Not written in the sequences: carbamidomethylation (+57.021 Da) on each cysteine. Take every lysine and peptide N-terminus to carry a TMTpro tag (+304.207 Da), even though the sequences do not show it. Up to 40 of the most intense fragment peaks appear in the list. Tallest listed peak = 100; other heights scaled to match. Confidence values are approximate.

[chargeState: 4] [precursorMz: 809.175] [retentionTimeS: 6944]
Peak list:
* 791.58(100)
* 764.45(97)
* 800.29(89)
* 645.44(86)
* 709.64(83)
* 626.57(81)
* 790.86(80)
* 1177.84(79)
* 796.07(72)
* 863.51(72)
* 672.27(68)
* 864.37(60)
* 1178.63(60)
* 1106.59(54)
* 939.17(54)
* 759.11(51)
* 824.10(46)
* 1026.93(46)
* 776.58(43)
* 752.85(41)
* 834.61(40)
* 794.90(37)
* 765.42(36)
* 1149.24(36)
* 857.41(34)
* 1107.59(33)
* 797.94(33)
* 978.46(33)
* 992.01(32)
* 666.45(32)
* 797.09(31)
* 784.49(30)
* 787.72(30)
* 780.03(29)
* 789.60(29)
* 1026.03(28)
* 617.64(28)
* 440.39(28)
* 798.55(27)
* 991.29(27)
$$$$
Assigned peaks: [(764.45, "y6"), (863.51, "y7"), (978.46, "y8"), (1106.59, "y9"), (992.01, "y17++"), (1149.24, "y21++"), (1177.84, "y22++"), (645.44, "b3"), (440.39, "b5++"), (626.57, "b10++"), (796.07, "b13++"), (939.17, "b16++"), (672.27, "b17+++"), (790.86, "b20+++"), (784.49, "y13-H2O++"), (617.64, "a3 or b10-H2O++"), (765.42, "y6 M+1"), (1107.59, "y9 M+1")]
Likeliest peptide: VIQPHGGGSNPLEGTQHLQDVPYVMVR isolated at M+1
ID confidence: 50%
Next best: VIQPHGGGSNPLEGTQHLQ(deam)DVPYVMVR (confidence 20%); VIQPHGGGSNPLEGTQ(deam)HLQDVPYVMVR (confidence 15%)
Protein: Desmoglein-2 (DSG2, Q14126) | Residues: 991-1017 | Protein's organism: Homo sapiens | Precursor neutral mass: 3232.671 Da (M+1 peak)

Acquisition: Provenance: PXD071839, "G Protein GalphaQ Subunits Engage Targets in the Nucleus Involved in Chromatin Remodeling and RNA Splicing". organism=Homo sapiens. Protease used: trypsin. These are CID spectra acquired on Orbitrap Fusion. Expect fragment mass errors of up to 0.5 m/z.